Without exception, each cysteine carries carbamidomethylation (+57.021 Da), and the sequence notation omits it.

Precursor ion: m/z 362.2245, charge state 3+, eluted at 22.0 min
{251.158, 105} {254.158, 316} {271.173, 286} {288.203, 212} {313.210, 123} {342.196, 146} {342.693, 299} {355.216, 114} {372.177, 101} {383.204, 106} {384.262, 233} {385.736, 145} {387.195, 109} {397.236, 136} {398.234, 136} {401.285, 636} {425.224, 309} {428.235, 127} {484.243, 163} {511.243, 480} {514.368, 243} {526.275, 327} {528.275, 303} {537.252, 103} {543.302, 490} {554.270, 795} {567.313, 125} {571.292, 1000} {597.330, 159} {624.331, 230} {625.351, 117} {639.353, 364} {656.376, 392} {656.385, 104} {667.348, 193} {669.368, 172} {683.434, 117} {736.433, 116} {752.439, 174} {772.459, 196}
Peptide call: RREELLLR, confident
Modified residues: none
Formula: C46H85N17O13
Calculated monoisotopic mass: 1083.6513 Da
Precursor mass error: +0.4 ppm
Explained intensity: 54%
Bond coverage: 4 of 7
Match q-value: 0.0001
Protein match: Zinc dependent phospholipase C/S1-P1 nuclease-family protein (CCNA_01183, A0A0H3C6P5)
Location: 172-179
Protein's organism: Caulobacter vibrioides
Neutral mass: 1083.652 Da
Residues whose order the peaks leave open: L7-R8
Annotated peaks:
- 271.173: y2-NH3
- 288.203: y2
- 313.210: b2
- 342.693: b5++
- 372.177: internal EEL
- 384.262: y3-NH3
- 401.285: y3
- 425.224: b3-NH3
- 514.368: y4
- 528.275: internal REEL
- 543.302: a4
- 554.270: b4-NH3
- 571.292: b4
- 667.348: b5-NH3
- 772.459: y6

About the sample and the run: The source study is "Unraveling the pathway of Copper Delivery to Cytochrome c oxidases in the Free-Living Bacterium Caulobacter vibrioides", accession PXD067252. The sample originates from Caulobacter vibrioides NA1000. Sample conditions: strain: NA1000; material: whole cells. Proteins were digested with trypsin. Acquired on timsTOF Pro.